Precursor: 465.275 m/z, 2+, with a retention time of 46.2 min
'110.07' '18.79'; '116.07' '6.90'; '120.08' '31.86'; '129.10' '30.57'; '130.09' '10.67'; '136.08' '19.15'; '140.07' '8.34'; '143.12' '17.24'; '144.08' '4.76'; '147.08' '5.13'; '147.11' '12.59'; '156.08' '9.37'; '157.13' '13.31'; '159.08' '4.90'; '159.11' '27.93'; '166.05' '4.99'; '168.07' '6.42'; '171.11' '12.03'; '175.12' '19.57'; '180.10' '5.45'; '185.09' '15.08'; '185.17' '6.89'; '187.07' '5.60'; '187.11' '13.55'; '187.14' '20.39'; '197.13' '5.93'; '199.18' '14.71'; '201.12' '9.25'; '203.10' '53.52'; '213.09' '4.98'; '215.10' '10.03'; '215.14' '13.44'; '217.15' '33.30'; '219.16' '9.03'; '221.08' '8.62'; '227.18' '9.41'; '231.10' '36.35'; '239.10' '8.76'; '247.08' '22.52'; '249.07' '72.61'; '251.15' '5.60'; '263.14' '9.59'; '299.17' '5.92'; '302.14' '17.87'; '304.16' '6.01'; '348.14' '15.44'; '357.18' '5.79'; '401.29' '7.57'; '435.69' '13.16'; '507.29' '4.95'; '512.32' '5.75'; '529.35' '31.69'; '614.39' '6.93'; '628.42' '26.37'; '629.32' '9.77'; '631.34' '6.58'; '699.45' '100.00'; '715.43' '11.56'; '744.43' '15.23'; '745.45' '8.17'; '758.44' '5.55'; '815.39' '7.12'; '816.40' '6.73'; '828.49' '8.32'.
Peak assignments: 699.45 [y6], 203.10 [a2], 231.10 [b2], 529.35 [y4], 628.42 [y5], 175.12 [y1], 302.14 [b3], 828.49 [y7], 401.29 [y3], 299.17 [internal AVQ], 512.32 [y4-NH3], 213.09 [b2-H2O]
Peptide call: TEAVQILR
Estimated probability: 99%
Elemental formula: C40H72N12O13
Calculated mass: 928.5342 Da
Share of listed intensity explained: 32%
Cleavages seen: 6 of 7
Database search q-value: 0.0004
Measured neutral mass: 928.535 Da
Specificity: one end was not made by the enzyme
Order not fixed by the main ion series: none

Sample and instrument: Taxonomy: Danio rerio. Tissue lysis in NP-40 buffer, reduction/alkylation, protein aggregation capture on magnetic beads, trypsin/LysC digestion, C18 desalting; nanoLC 50 cm C18, 195 min gradient, Orbitrap Exploris 480 DDA Top15 HCD. Experimental condition: material: gut; genotype: wild type. Proteolysis was carried out with trypsin. Which instrument and fragmentation? Orbitrap Exploris 480 and HCD.